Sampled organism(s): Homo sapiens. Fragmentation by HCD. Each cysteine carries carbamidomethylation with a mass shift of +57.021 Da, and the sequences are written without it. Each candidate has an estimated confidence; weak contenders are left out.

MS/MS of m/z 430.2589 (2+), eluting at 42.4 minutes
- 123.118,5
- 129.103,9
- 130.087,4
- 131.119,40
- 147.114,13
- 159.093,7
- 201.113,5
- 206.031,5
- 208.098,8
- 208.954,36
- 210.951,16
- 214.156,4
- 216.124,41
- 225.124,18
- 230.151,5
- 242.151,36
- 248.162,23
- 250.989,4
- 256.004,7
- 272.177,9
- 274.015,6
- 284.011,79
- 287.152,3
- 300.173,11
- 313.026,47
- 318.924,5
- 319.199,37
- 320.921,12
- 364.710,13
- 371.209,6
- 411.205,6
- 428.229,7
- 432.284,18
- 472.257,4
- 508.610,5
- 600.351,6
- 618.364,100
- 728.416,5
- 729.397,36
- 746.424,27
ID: LQWLATK
Assignment confidence: very strong, 99%
Modifications: none
Elemental formula: C41H66N10O10
Intensity explained: 56%
Bonds covered: 6 of 6
Protein: Abasic site processing protein HMCES (HMCES, Q96FZ2)
Position in protein: 288-294
Neutral mass: 858.503 Da
Fragment assignments:
- 123.118,5 "n/a"
- 129.103,9 "y1-H2O"
- 130.087,4 "y1-NH3"
- 131.119,40 "n/a"
- 147.114,13 "y1"
- 159.093,7 "immonium W"
- 201.113,5 "n/a"
- 206.031,5 "n/a"
- 208.098,8 "n/a"
- 208.954,36 "n/a"
- 210.951,16 "n/a"
- 214.156,4 "a2"
- 216.124,41 "n/a"
- 225.124,18 "b2-NH3"
- 230.151,5 "y2-H2O"
- 242.151,36 "b2"
- 248.162,23 "y2"
- 250.989,4 "n/a"
- 256.004,7 "n/a"
- 272.177,9 "WL-CO internal"
- 274.015,6 "n/a"
- 284.011,79 "n/a"
- 287.152,3 "n/a"
- 300.173,11 "WL internal"
- 313.026,47 "n/a"
- 318.924,5 "n/a"
- 319.199,37 "y3"
- 320.921,12 "n/a"
- 364.710,13 "y6-H2O^2+"
- 371.209,6 "WLA internal"
- 411.205,6 "b3-NH3"
- 428.229,7 "b3"
- 432.284,18 "y4"
- 472.257,4 "WLAT internal"
- 508.610,5 "n/a"
- 600.351,6 "y5-H2O"
- 618.364,100 "y5"
- 728.416,5 "y6-H2O"
- 729.397,36 "y6-NH3"
- 746.424,27 "y6"